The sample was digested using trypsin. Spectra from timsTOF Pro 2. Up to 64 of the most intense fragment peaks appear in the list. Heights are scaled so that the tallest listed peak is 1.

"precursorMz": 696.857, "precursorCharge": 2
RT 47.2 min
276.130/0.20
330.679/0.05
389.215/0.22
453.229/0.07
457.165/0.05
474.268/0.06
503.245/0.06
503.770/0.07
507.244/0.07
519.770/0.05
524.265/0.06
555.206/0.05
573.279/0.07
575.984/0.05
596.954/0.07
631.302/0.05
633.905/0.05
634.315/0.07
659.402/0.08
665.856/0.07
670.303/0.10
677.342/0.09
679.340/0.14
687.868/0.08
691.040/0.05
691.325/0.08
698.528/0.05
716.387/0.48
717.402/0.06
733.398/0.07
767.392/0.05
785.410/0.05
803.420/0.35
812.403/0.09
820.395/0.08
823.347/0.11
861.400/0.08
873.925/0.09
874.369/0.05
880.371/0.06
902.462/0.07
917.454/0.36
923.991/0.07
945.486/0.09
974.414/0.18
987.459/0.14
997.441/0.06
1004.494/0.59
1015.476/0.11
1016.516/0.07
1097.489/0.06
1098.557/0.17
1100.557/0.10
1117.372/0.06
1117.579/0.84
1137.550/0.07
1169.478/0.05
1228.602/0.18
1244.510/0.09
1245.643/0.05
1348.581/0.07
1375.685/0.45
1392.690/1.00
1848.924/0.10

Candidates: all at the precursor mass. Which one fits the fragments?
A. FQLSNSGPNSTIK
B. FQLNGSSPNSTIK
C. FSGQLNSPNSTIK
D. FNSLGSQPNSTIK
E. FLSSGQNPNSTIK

Answer: A, FQLSNSGPNSTIK. Match counts for b and y ions: 8 for A, 5 for B, 1 for C, 1 for D and 1 for E.

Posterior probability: 0.99
Ion assignments: 716.387 is y7, 803.420 is y8, 917.454 is y9, 1004.494 is y10, 1117.579 is y11, 1245.643 is y12, 276.130 is b2, 389.215 is b3, 785.410 is y8-H2O, 987.459 is y10-NH3, 1100.557 is y11-NH3, 1228.602 is b12-H2O